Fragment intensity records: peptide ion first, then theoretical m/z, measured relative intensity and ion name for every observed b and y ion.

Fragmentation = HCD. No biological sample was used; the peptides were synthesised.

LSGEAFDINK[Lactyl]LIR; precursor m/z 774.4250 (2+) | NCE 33
    (175.119,30) = y1
    (201.123,20) = b2
    (258.145,9) = b3
    (288.203,16) = y2
    (387.187,8) = b4
    (401.287,14) = y3
    (458.225,3) = b5
    (545.816,3) = y8++
    (601.403,11) = y4
    (605.293,2) = b6
    (715.446,40) = y5
    (720.320,4) = b7
    (828.530,50) = y6
    (943.557,94) = y7
    (1090.625,100) = y8
    (1161.663,72) = y9
    (1290.705,7) = y10
    (1347.727,27) = y11
    (1434.759,19) = y12

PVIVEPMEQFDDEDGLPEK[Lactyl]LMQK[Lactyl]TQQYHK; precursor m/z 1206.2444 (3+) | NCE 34
    (147.113,10) = y1
    (197.128,100) = b2
    (284.172,16) = y2
    (310.213,65) = b3
    (409.281,19) = b4
    (447.235,14) = y3
    (538.324,21) = b5
    (575.294,9) = y4
    (703.352,10) = y5
    (804.400,31) = y6
    (895.459,5) = b8
    (901.959,6) = y13++
    (1004.516,20) = y7
    (1023.518,6) = b9
    (1263.615,28) = y9
    (1376.699,21) = y10
    (1802.911,40) = y13

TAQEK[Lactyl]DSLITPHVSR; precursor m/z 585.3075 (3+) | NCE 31
    (173.092,53) = b2
    (175.119,37) = y1
    (249.643,20) = y4++
    (262.151,30) = y2
    (298.169,59) = y5++
    (301.151,13) = b3
    (348.693,17) = y6++
    (361.219,22) = y3
    (373.172,3) = b6++
    (405.235,8) = y7++
    (430.193,8) = b4
    (461.777,3) = y8++
    (473.230,1) = b8++
    (498.278,20) = y4
    (505.293,12) = y9++
    (562.807,10) = y10++
    (595.331,100) = y5
    (630.309,6) = b5
    (662.865,11) = y11++
    (696.379,87) = y6
    (727.386,6) = y12++
    (745.336,3) = b6
    (809.463,47) = y7
    (832.368,7) = b7
    (922.547,8) = y8
    (945.452,1) = b8
    (1009.579,11) = y9
    (1124.606,14) = y10
    (1324.722,1) = y11

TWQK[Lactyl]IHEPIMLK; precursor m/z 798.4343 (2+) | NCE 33
    (147.113,97) = y1
    (260.197,60) = y2
    (288.134,69) = b2
    (391.237,42) = y3
    (416.193,30) = b3
    (498.251,14) = b7++
    (546.777,9) = b8++
    (601.374,100) = y5
    (603.319,10) = b9++
    (616.309,53) = b4
    (654.871,9) = y10++
    (729.393,14) = b5
    (730.417,19) = y6
    (747.911,17) = y11++
    (866.452,19) = b6
    (867.476,88) = y7
    (980.560,52) = y8
    (995.495,62) = b7
    (1180.676,50) = y9
    (1205.631,33) = b9
    (1308.734,33) = y10
    (1336.672,31) = b10

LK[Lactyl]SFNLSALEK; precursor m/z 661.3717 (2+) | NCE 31
    (147.113,13) = y1
    (276.155,3) = y2
    (314.207,100) = b2
    (389.239,5) = y3
    (401.239,8) = b3
    (460.277,4) = y4
    (467.256,1) = b8++
    (523.798,1) = b9++
    (547.309,8) = y5
    (548.308,2) = b4
    (604.830,3) = y10++
    (660.393,7) = y6
    (774.436,3) = y7
    (775.435,2) = b6
    (862.467,1) = b7
    (921.504,11) = y8
    (933.504,1) = b8
    (1046.588,1) = b9
    (1175.631,1) = b10

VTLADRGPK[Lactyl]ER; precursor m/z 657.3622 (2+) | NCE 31
    (175.119,26) = y1
    (201.123,38) = b2
    (304.162,60) = y2
    (314.207,20) = b3
    (385.245,4) = b4
    (500.271,5) = b5
    (504.278,1) = y3
    (557.304,5) = y9++
    (570.306,1) = b10++
    (658.352,100) = y5
    (713.394,4) = b7
    (814.453,5) = y6
    (929.480,10) = y7
    (1000.517,3) = y8
    (1010.563,3) = b9
    (1113.601,28) = y9

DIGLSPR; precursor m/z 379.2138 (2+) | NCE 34
    (175.119,100) = y1
    (229.118,49) = b2
    (272.172,7) = y2
    (359.204,4) = y3
    (472.288,3) = y4
    (529.309,33) = y5

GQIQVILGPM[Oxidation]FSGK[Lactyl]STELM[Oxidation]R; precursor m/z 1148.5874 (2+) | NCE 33
    (175.119,56) = y1
    (186.087,76) = b2
    (299.171,100) = b3
    (427.230,24) = b4
    (526.298,59) = b5
    (639.382,30) = b6
    (752.361,22) = y6
    (1009.498,12) = y8
    (1096.530,20) = y9
    (1487.687,16) = y12
    (1544.708,43) = y13
    (1657.792,27) = y14

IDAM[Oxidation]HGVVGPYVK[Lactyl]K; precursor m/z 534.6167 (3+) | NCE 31
    (147.113,92) = y1
    (229.118,42) = b2
    (292.628,4) = b5++
    (305.184,2) = y4++
    (321.139,11) = b6++
    (347.229,100) = y2
    (353.710,62) = y5++
    (370.673,17) = b7++
    (382.221,12) = y6++
    (446.297,39) = y3
    (448.718,4) = b9++
    (509.800,5) = y9++
    (578.330,27) = y10++
    (609.361,61) = y4
    (628.311,11) = b12++
    (641.271,14) = b6
    (651.847,5) = y11++
    (687.366,24) = y12++
    (706.413,46) = y5
    (740.340,33) = b7
    (744.879,66) = y13++
    (763.435,77) = y6
    (839.408,7) = b8
    (862.503,35) = y7
    (896.429,8) = b9
    (961.572,8) = y8
    (1018.593,20) = y9
    (1155.652,4) = y10
    (1156.546,1) = b11

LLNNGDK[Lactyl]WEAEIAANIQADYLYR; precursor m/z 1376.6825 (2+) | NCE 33
    (175.119,100) = y1
    (338.182,11) = y2
    (614.330,49) = y4
    (800.394,11) = y6
    (928.452,19) = y7
    (1155.579,21) = y9
    (1226.616,33) = y10
    (1297.654,52) = y11
    (1410.738,16) = y12
    (1610.817,14) = y14
    (1739.860,12) = y15

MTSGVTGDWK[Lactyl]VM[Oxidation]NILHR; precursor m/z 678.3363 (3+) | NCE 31
    (175.119,100) = y1
    (233.095,59) = b2
    (312.178,45) = y2
    (320.127,7) = b3
    (377.149,11) = b4
    (425.262,72) = y3
    (476.217,4) = b5
    (538.346,15) = y4
    (642.848,10) = y9++
    (652.389,39) = y5
    (691.310,4) = b12++
    (700.361,24) = y10++
    (728.872,11) = y11++
    (749.313,6) = b8
    (779.396,37) = y12++
    (799.424,17) = y6
    (828.930,9) = y13++
    (898.493,31) = y7
    (900.957,31) = y15++
    (951.481,45) = y16++
    (1098.609,40) = y8
    (1284.688,7) = y9
    (1381.613,18) = b12
    (1456.737,9) = y11
    (1557.784,18) = y12

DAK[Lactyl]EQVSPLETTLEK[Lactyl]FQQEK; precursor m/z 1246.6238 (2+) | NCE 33
    (147.113,9) = y1
    (187.071,6) = b2
    (387.187,100) = b3
    (516.230,20) = b4
    (532.273,16) = y4
    (644.289,8) = b5
    (679.341,25) = y5
    (879.457,17) = y6
    (1662.859,10) = y13

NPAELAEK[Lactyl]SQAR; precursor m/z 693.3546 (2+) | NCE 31
    (175.119,88) = y1
    (212.103,70) = b2
    (246.156,17) = y2
    (283.140,37) = b3
    (374.215,4) = y3
    (412.183,33) = b4
    (431.225,1) = y7++
    (461.247,13) = y4
    (525.267,20) = b5
    (596.304,7) = b6
    (606.299,3) = b11++
    (636.333,23) = y11++
    (661.363,56) = y5
    (725.346,2) = b7
    (790.405,55) = y6
    (861.442,100) = y7
    (925.463,1) = b8
    (974.527,34) = y8
    (1103.569,51) = y9
    (1174.606,25) = y10
    (1271.659,1) = y11